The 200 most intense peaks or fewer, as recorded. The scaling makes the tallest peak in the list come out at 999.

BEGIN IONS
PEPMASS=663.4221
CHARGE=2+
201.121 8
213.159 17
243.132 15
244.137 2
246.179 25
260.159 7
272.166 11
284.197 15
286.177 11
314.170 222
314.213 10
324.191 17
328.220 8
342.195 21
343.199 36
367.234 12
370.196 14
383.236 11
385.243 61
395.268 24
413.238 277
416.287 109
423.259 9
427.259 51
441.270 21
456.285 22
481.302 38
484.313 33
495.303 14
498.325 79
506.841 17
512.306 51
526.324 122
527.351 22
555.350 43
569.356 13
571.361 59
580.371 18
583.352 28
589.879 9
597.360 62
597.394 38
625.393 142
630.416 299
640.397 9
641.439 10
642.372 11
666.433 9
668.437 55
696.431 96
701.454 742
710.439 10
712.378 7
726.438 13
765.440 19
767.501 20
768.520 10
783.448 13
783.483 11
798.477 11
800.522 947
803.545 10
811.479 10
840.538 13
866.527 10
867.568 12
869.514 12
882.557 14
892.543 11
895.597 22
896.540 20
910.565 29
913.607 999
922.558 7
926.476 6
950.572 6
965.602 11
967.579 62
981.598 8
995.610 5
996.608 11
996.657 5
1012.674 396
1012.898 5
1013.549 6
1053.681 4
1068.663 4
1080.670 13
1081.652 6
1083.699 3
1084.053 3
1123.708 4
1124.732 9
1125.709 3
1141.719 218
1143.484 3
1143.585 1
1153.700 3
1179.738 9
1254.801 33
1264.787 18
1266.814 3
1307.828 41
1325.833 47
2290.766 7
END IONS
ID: ALEVLVAK[+86.0368]GLVK
Confidence in the match: good
Precursor mass error: -2.5 ppm | Intensity explained: 84% | Cleavages seen: 11 of 11 | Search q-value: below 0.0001 | Stretches of unproven order: none
Interpreted peaks: 213.159 [VL internal] | 243.132 [LE internal] | 244.137 [LE internal isotope] | 246.179 [y2] | 284.197 [LVA internal] | 286.177 [a3] | 314.170 [b3] | 343.199 [AK[+86.0368]G internal] | 385.243 [a4] | 413.238 [b4] | 416.287 [y4] | 441.270 [EVLV internal] | 484.313 [K[+86.0368]GLV internal] | 498.325 [y9-NH3++] | 506.841 [y9++] | 526.324 [b5] | 571.361 [y10++] | 597.394 [a6] | 625.393 [b6] | 630.416 [y5] | 668.437 [a7] | 696.431 [b7] | 701.454 [y6] | 800.522 [y7] | 892.543 [b8-H2O] | 910.565 [b8] | 913.607 [y8] | 967.579 [b9] | 1012.674 [y9] | 1080.670 [b10] | 1123.708 [y10-H2O] | 1141.719 [y10] | 1179.738 [b11] | 1254.801 [y11] | 1325.833 [precursor]

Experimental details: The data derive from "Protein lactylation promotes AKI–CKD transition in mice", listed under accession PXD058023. The biological source of the sample is Mus musculus. Recorded for this sample: material: kidney. The proteins had been digested by trypsin. MS instrument: timsTOF Pro. Where isotope peaks gave a fragment's charge, it was converted to its singly charged m/z.